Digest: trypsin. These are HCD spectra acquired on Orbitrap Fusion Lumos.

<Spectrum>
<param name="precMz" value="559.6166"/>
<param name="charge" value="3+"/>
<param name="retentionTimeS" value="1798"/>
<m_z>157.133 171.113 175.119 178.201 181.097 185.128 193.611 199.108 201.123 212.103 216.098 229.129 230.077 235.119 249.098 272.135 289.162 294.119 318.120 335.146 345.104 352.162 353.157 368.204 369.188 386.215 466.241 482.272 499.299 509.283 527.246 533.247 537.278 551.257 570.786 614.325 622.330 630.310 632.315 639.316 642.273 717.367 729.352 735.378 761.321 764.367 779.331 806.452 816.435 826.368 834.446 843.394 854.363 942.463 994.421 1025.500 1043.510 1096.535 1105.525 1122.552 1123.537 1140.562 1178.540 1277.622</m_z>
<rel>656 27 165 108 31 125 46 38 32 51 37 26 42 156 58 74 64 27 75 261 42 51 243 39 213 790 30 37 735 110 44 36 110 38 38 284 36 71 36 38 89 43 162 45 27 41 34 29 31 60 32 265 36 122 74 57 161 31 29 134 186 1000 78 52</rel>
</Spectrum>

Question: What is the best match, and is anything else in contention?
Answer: ALSQHPTVNDDLPNR
Certainty: very strong

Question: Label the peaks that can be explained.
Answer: 157.133 [a2]; 171.113 [int PT-CO]; 175.119 [y1]; 181.097 [int PT-H2O]; 185.128 [b2]; 193.611 [y3++]; 199.108 [int PT]; 201.123 [int LS]; 212.103 [int PN]; 216.098 [int SQ]; 230.077 [int ND]; 235.119 [int HP]; 272.135 [y2-NH3]; 289.162 [y2]; 335.146 [int SQH-H2O]; 345.104 [int NDD]; 353.157 [int SQH]; 368.204 [y3-H2O]; 369.188 [y3-NH3]; 386.215 [y3]; 466.241 [int LSQH]; 482.272 [y4-NH3]; 499.299 [y4]; 509.283 [a5]; 527.246 [int PTVND]; 537.278 [b5]; 570.786 [y10++]; 614.325 [y5]; 630.310 [y11-H2O++]; 639.316 [y11++]; 642.273 [int PTVNDD]; 717.367 [b7-H2O]; 729.352 [y6]; 735.378 [b7]; 806.452 [a8]; 816.435 [b8-H2O]; 826.368 [y7-NH3]; 834.446 [b8]; 843.394 [y7]; 942.463 [y8]; 1025.500 [y9-H2O]; 1043.510 [y9]; 1122.552 [y10-H2O]; 1123.537 [y10-NH3]; 1140.562 [y10]; 1178.540 [b11]; 1277.622 [y11]

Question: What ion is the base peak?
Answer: m/z 1140.562, ion y10, the last 10 residues (PTVNDDLPNR), charge 1+.

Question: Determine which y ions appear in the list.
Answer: y1, y2, y3, y4, y5, y6, y7, y8, y9, y10 and y11.

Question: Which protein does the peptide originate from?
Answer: Flavin-containing monooxygenase 5 (Fmo5, P97872), residues 278 to 292.

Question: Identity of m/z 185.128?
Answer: mz=185.128; ion=b2; description=the first 2 residues (AL), charge 1+